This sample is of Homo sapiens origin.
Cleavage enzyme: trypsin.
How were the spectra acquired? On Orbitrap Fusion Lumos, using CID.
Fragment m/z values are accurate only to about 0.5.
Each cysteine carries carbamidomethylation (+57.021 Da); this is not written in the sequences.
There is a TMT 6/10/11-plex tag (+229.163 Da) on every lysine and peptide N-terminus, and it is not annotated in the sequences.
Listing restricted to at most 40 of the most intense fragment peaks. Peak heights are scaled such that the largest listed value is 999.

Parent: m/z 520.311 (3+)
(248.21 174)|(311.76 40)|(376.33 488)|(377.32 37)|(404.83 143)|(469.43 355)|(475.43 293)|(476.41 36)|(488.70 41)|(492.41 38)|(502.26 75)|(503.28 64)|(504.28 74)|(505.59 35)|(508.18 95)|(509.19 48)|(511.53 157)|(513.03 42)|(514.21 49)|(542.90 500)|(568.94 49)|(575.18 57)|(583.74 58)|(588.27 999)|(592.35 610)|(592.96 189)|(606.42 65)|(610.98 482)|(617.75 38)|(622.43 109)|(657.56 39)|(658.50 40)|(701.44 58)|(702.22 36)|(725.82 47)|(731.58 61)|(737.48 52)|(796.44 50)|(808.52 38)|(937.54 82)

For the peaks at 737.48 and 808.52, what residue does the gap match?
Peak-to-peak difference 71.04; matches alanine (A), residue mass 71.04.

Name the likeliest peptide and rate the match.
ELPPAAEFVK, probability 0.99

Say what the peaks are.
311.76: y3 2+, 376.33: y1, 377.32: y1 13C, 404.83: b6 2+, 469.43: b7 2+, 475.43: y2, 476.41: y2 13C, 542.90: b8 2+, 592.35: b9 2+, 622.43: y3, 737.48: b5, 808.52: b6, 937.54: b7

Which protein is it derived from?
tRNA (32-2'-O)-methyltransferase regulator THADA (THADA, Q6YHU6), residues 1888 to 1897.

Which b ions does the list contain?
b5, b6, b7, b8 and b9.

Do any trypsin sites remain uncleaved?
The peptide contains none.

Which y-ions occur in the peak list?
y1, y2 and y3.